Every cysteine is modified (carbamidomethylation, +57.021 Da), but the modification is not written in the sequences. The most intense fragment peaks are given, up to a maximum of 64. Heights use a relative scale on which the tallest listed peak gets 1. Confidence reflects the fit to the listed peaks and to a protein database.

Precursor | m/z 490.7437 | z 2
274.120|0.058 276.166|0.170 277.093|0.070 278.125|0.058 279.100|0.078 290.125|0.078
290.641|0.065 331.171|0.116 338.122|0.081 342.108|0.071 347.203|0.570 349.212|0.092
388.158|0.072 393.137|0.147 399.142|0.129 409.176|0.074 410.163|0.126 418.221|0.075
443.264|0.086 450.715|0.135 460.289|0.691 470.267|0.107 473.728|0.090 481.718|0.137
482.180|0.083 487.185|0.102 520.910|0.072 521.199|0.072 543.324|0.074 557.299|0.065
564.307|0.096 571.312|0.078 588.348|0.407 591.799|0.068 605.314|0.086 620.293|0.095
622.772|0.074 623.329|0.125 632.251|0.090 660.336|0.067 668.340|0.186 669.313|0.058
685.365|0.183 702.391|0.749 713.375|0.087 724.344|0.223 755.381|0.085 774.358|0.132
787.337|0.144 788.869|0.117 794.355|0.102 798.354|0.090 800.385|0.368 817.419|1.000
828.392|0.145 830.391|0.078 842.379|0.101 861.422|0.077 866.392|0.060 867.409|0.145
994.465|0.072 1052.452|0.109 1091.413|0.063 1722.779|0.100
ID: YN[+0.9840]NQLATR (very strong, 99%)
Mods: deamidation on N2; Molecular formula: C41H65N13O15; Error: +0.5 ppm; Explained intensity: 48%; Cleavages seen: 6 of 7; Observed mass: 979.473 Da
Labelled peaks: y7 (817.419); y6 (702.391); y4 (460.289); y3 (347.203); y5 (588.348); y7-NH3 (800.385); y6-NH3 (685.365); y2 (276.166); b3 (393.137); y4-NH3 (443.264); b2 (279.100); b4 (521.199)

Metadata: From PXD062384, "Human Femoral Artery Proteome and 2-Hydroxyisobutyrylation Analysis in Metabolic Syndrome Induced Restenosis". The biological material was derived from Homo sapiens. Enzyme: trypsin. Analysis was carried out on timsTOF Pro. Where isotope peaks gave a fragment's charge, it was converted to its singly charged m/z.